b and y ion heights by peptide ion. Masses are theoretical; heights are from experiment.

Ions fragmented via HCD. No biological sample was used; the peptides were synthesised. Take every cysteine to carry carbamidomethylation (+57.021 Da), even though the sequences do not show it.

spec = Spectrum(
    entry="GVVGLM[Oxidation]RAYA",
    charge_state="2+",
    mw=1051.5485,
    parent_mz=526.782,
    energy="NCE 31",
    ms2=[(157.097, 45, "b2"), (253.118, 15, "y2"), (256.166, 12, "b3"), (313.187, 7, "b4"), (365.207, 4, "b7²⁺"), (370.692, 4, "y6²⁺"), (399.202, 2, "y7²⁺"), (400.726, 2, "b8²⁺"), (448.737, 39, "y8²⁺"), (480.257, 7, "y4"), (573.307, 4, "b6"), (627.292, 24, "y5"), (729.408, 3, "b7"), (740.376, 17, "y6"), (797.397, 100, "y7"), (800.445, 16, "b8"), (896.466, 34, "y8")]
)

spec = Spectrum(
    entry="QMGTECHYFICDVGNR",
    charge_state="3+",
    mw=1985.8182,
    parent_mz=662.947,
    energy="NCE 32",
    ms2=[(175.119, 11, "y1"), (260.106, 6, "b2"), (289.162, 3, "y2"), (346.183, 31, "y3"), (360.658, 7, "y6²⁺"), (417.200, 3, "y7²⁺"), (445.252, 74, "y4"), (560.279, 45, "y5"), (640.796, 11, "y10²⁺"), (720.309, 100, "y6"), (720.811, 12, "y11²⁺"), (785.332, 6, "y12²⁺"), (833.393, 55, "y7"), (835.856, 6, "y13²⁺"), (864.367, 43, "y14²⁺"), (929.887, 9, "y15²⁺"), (980.462, 63, "y8"), (1143.525, 29, "y9"), (1280.584, 6, "y10")]
)

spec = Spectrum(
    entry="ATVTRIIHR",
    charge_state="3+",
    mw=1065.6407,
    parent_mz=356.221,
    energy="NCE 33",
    ms2=[(173.092, 14, "b2"), (175.119, 92, "y1"), (312.178, 18, "y2"), (347.727, 5, "y5²⁺"), (398.251, 54, "y6²⁺"), (425.262, 17, "y3"), (447.785, 100, "y7²⁺"), (498.309, 67, "y8²⁺"), (529.309, 3, "b5"), (538.346, 23, "y4")]
)

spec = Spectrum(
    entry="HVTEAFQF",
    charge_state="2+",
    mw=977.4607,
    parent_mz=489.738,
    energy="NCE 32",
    ms2=[(166.086, 38, "y1"), (237.135, 37, "b2"), (269.635, 2, "b5²⁺"), (294.145, 5, "y2"), (338.182, 6, "b3"), (343.169, 2, "b6²⁺"), (467.225, 19, "b4"), (538.262, 100, "b5"), (685.330, 29, "b6"), (813.389, 7, "b7")]
)

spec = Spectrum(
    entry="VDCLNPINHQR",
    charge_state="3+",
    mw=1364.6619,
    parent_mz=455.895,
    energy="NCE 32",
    ms2=[(175.119, 11, "y1"), (215.103, 11, "b2"), (303.178, 10, "y2"), (375.133, 7, "b3"), (382.712, 30, "y6²⁺"), (439.733, 12, "y7²⁺"), (440.236, 18, "y3"), (496.275, 5, "y8²⁺"), (554.279, 53, "y4"), (576.291, 8, "y9²⁺"), (602.260, 4, "b5"), (633.804, 9, "y10²⁺"), (667.363, 11, "y5"), (764.416, 100, "y6"), (878.459, 39, "y7"), (991.543, 7, "y8")]
)

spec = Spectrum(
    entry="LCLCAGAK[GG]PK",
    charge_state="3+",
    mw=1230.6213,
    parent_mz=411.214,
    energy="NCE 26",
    ms2=[(147.113, 11, "y1"), (244.166, 100, "y2"), (274.122, 66, "b2"), (279.174, 8, "y4²⁺"), (307.685, 7, "y5²⁺"), (387.206, 28, "b3"), (423.219, 10, "y7²⁺"), (479.761, 9, "y8²⁺"), (486.303, 43, "y3"), (547.237, 47, "b4"), (557.341, 44, "y4"), (559.776, 12, "y9²⁺"), (614.362, 93, "y5"), (675.295, 12, "b6"), (685.399, 44, "y6"), (746.332, 6, "b7"), (845.430, 21, "y7")]
)

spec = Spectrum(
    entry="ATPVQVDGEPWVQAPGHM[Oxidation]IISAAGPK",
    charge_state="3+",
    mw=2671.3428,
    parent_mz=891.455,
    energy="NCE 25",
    ms2=[(173.092, 6, "b2"), (270.145, 6, "b3"), (369.213, 13, "b4"), (497.272, 13, "b5"), (596.340, 19, "b6"), (597.819, 26, "y12²⁺"), (633.337, 10, "y13²⁺"), (697.366, 6, "y14²⁺"), (711.367, 3, "b7"), (746.901, 6, "y15²⁺"), (888.467, 100, "y17²⁺"), (897.431, 10, "b9"), (952.988, 10, "y18²⁺"), (981.499, 42, "y19²⁺"), (1039.012, 87, "y20²⁺"), (1088.546, 68, "y21²⁺"), (1152.576, 42, "y22²⁺"), (1194.630, 26, "y12"), (1202.110, 10, "y23²⁺"), (1250.636, 13, "y24²⁺"), (1265.667, 6, "y13"), (1393.726, 6, "y14")]
)

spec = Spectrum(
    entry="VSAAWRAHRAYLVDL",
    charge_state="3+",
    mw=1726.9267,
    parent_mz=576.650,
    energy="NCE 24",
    ms2=[(132.102, 26, "y1"), (187.108, 15, "b2"), (247.129, 45, "y2"), (258.145, 2, "b3"), (329.182, 1, "b4"), (346.197, 2, "y3"), (529.293, 3, "y9²⁺"), (635.334, 4, "b11²⁺"), (691.876, 27, "b12²⁺"), (700.383, 5, "y11²⁺"), (735.902, 8, "y12²⁺"), (741.410, 97, "b13²⁺"), (742.399, 18, "b7"), (771.420, 44, "y13²⁺"), (798.923, 100, "b14²⁺"), (814.936, 55, "y14²⁺")]
)

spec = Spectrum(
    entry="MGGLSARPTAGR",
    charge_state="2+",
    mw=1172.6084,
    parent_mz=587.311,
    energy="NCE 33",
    ms2=[(175.119, 59, "y1"), (189.069, 26, "b2"), (232.140, 7, "y2"), (246.091, 72, "b3"), (303.178, 9, "y3"), (329.193, 8, "y6²⁺"), (359.175, 15, "b4"), (364.712, 11, "y7²⁺"), (404.225, 3, "y4"), (408.228, 6, "y8²⁺"), (446.207, 5, "b5"), (464.770, 5, "y9²⁺"), (493.281, 12, "y10²⁺"), (501.278, 100, "y5"), (521.791, 15, "y11²⁺"), (673.345, 33, "b7"), (815.448, 10, "y8"), (871.445, 3, "b9"), (942.483, 7, "b10"), (999.504, 28, "b11")]
)

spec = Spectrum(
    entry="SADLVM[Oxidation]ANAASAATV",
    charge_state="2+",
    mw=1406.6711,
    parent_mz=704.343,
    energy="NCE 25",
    ms2=[(118.086, 5, "y1"), (159.076, 8, "b2"), (219.134, 100, "y2"), (274.103, 41, "b3"), (290.171, 8, "y3"), (387.187, 47, "b4"), (448.240, 6, "y5"), (519.277, 7, "y6"), (633.291, 27, "b6"), (889.408, 15, "b9"), (960.445, 12, "b10"), (1047.478, 13, "b11"), (1118.515, 14, "b12"), (1189.552, 17, "b13")]
)

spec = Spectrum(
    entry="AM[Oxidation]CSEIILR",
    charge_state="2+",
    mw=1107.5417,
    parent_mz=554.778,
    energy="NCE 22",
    ms2=[(175.119, 10, "y1"), (219.080, 35, "b2"), (288.203, 12, "y2"), (379.110, 11, "b3"), (401.287, 13, "y3"), (445.742, 7, "y7²⁺"), (466.142, 2, "b4"), (514.371, 10, "y4"), (519.260, 27, "y8²⁺"), (595.185, 4, "b5"), (643.414, 9, "y5"), (708.269, 5, "b6"), (730.446, 25, "y6"), (821.353, 5, "b7"), (890.476, 100, "y7"), (934.437, 3, "b8")]
)